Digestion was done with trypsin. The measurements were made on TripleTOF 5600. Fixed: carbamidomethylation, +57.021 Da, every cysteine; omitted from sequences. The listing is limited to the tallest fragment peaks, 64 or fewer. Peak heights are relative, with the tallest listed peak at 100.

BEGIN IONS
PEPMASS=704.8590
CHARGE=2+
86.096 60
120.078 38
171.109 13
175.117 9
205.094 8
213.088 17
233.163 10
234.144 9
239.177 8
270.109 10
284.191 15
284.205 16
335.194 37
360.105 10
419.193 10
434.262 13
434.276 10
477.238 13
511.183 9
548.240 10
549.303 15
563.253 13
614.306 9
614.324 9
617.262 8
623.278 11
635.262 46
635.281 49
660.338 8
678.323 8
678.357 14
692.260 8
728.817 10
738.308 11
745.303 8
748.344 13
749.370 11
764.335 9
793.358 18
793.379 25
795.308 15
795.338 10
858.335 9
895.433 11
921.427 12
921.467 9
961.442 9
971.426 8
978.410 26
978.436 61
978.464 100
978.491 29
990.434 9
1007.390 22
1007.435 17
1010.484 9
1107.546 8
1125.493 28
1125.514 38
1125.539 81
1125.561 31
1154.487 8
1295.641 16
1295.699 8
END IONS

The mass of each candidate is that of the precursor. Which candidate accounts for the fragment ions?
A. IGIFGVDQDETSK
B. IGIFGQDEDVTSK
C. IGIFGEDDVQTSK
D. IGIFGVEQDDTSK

IGIFGQDEDVTSK (B).

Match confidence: 99%
Annotation:
  234.144 y(2)+
  335.194 y(3)+
  434.262 y(4)+
  678.323 y(6)+
  793.358 y(7)+
  921.427 y(8)+
  978.436 y(9)+
  1125.514 y(10)+
  563.253 y(10)++
  360.105 internal DED
  86.096 L/I immonium
  120.078 F immonium